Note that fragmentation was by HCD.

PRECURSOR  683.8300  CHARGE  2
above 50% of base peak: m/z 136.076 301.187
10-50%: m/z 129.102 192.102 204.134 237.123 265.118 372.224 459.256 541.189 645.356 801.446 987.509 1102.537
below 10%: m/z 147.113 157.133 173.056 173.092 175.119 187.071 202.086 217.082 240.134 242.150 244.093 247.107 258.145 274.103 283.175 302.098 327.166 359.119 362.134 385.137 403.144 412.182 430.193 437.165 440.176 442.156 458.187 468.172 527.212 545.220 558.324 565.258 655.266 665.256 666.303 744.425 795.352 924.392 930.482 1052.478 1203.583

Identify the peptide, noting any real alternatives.
1. YTDGEGVSVSAPGK, 99%

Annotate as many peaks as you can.
301.19 (y(3)) | 136.08 (Y immonium) | 237.12 (a(2)) | 645.36 (y(7)) | 459.26 (y(5)) | 801.45 (y(9)) | 1102.54 (y(12)) | 372.22 (y(4)) | 129.10 (y(1)-H2O) | 204.13 (y(2)) | 987.51 (y(11)) | 265.12 (b(2)) | 558.32 (y(6)) | 247.11 (b(2)-H2O) | 147.11 (y(1)) | 283.18 (y(3)-H2O) | 240.13 (internal-VSA-H2O) | 187.07 (internal-GE) | 274.10 (internal-TDG) | 1203.58 (y(13)) | 744.43 (y(8)) | 302.10 (internal-DGE) | 217.08 (internal-TD) | 403.14 (internal-TDGE) | 362.13 (b(3)-H2O) | 244.09 (internal-GEG) | 930.48 (y(10)) | 359.12 (internal-DGEG) | 258.15 (internal-VSA) | 437.17 (b(4)) | 173.06 (internal-DG)

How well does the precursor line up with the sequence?
The calculated m/z equals 683.8279; accordingly, the error equals +3.1 ppm.

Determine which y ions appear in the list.
y1, y2, y3, y4, y5, y6, y7, y8, y9, y10, y11, y12 and y13.

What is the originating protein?
Collagen alpha-1(XIV) chain (COL14A1, Q05707), residues 812 to 825.

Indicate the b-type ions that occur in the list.
b2 and b4.